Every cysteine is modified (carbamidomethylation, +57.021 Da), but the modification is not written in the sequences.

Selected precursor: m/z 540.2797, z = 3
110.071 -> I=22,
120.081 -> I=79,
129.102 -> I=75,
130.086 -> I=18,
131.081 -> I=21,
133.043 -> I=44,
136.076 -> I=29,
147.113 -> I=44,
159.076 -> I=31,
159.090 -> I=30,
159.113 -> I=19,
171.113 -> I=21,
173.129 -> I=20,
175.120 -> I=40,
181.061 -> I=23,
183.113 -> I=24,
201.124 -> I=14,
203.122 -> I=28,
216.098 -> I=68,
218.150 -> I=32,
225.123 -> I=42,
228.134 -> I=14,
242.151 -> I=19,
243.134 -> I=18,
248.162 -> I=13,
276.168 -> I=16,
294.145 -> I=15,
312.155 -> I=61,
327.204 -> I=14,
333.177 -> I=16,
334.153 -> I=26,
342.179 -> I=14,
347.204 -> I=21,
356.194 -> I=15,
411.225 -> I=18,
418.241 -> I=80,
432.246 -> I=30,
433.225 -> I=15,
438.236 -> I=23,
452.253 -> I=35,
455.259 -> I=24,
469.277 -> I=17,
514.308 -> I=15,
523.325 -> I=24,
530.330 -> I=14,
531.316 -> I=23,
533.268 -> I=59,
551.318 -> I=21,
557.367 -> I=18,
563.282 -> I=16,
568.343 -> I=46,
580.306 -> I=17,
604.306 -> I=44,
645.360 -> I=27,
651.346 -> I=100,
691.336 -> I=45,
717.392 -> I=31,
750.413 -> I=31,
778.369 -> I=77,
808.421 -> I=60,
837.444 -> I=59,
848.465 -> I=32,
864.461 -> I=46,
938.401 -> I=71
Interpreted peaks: y1 +R = 175.120; y2 +T = 276.168; y3 +A = 347.204; y4 +A = 418.241; y5 +D = 533.268; y6 +A = 604.306; y7 +S = 691.336; y8 +S = 778.369; y9 +C = 938.401; b2 +IG = 171.113; b3 +A = 242.151; b5 +IN = 469.277; b6 +V = 568.343; y6-17^2 = 294.145; b5-17 = 452.253; b6-17 = 551.318; internal INV = 327.204; internal GAIN = 356.194; imm(C(cam)) = 133.043
Rank 1: IGAINVLCSSADAATR
Estimated confidence: firm
Monoisotopic mass: 1617.8145 Da
Error: +1.7 ppm
Explained intensity: 33%
Bonds covered: 13 of 15
Precursor neutral mass: 1617.817 Da
Stretches of unproven order: I1-G2, I4-N5

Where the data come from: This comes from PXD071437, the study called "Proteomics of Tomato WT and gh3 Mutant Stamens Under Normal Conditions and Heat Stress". Source species: Solanum lycopersicum. The sample: strain: Micro-Tom; material: stamens from 10 mm floral buds. The protease used was trypsin. MS used: Q Exactive.